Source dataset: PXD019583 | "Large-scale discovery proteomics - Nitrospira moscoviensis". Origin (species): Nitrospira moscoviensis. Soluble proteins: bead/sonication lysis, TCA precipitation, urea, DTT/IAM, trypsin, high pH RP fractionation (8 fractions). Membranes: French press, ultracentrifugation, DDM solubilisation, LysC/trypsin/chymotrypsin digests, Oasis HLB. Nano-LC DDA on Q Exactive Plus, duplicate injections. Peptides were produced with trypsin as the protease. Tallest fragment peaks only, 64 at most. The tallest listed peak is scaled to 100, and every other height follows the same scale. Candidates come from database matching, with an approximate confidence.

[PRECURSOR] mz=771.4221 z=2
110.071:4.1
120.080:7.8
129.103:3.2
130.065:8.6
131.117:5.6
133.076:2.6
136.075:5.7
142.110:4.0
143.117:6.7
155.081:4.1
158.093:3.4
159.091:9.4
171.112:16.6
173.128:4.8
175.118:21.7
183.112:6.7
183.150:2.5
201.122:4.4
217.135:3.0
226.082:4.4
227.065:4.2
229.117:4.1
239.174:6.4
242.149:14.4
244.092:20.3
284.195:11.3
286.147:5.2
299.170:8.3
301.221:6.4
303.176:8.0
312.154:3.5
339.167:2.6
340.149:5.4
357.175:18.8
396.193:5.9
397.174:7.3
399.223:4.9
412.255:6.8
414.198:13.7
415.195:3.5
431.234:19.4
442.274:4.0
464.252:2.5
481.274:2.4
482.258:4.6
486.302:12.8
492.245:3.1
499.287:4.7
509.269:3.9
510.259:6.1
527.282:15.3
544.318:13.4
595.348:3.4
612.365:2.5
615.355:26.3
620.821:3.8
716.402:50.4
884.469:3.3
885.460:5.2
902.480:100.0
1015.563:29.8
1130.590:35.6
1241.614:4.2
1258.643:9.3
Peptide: LGLQDIWTAIQQR (prob. 99%)
Elemental formula: C69H112N20O20 | Precursor mass error: -4.2 ppm | Matched intensity: 77% | Bond coverage: 11 of 12 | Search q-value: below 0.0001 | Protein: Nucleotidyltransferase (NITMOv2_2600, A0A0K2GDI5) | Position in protein: 172-184 | Organism: Nitrospira moscoviensis | Neutral mass: 1540.830 Da
Peak assignments:
y1 175.118
y2 303.176
y3 431.234
y4 544.318
y5 615.355
y6 716.402
y7 902.480
y8 1015.563
y9 1130.590
y10 1258.643
b2 171.112
b3 284.195
b4 412.255
b5 527.282
y1-NH3 158.093
y2-NH3 286.147
y7-H2O 884.469
y7-NH3 885.460
y10-NH3 1241.614
y10-H2O²⁺ 620.821
b5-H2O 509.269
b5-NH3 510.259
a2 143.117
a5 499.287
internal DI-CO 201.122
internal DI 229.117
internal LQ 242.149
internal QD 244.092
internal GLQ 299.170
internal LQD 357.175
internal GLQD 414.198
internal DIW 415.195
imm W 159.091